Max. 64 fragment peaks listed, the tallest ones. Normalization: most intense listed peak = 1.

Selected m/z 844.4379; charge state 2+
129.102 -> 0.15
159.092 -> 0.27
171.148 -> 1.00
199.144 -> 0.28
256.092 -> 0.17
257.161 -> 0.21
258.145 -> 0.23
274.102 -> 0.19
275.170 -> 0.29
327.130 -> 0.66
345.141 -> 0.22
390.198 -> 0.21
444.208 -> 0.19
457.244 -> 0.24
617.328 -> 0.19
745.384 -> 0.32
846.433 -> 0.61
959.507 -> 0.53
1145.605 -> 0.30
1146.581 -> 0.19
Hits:
  VVDGTAWITGANIDQK (firm)
Elemental formula: C74H118N20O25; Monoisotopic mass: 1686.8577 Da; Cleavages seen: 8 of 15; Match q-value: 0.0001; Precursor neutral mass: 1686.861 Da; Residues the ladder does not order: D3-A6, G10-A11, N12-I13, Q15-K16
Ions assigned:
- 275.170: y2 +QK
- 390.198: y3 +D
- 617.328: y5 +NI
- 745.384: y7 +GA
- 846.433: y8 +T
- 959.507: y9 +I
- 1145.605: y10 +W
- 199.144: b2 +VV
- 129.102: y1-H2O
- 257.161: y2-H2O
- 258.145: y2-NH3
- 171.148: a2
- 256.092: int(DGT-H2O)
- 274.102: int(DGT)
- 345.141: int(DGTA)
- 159.092: imm W

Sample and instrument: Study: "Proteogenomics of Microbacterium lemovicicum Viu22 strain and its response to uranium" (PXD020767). organism=Microbacterium sp. LEw-1055. Protease for the digest: trypsin. Note that the instrument was Q Exactive HF.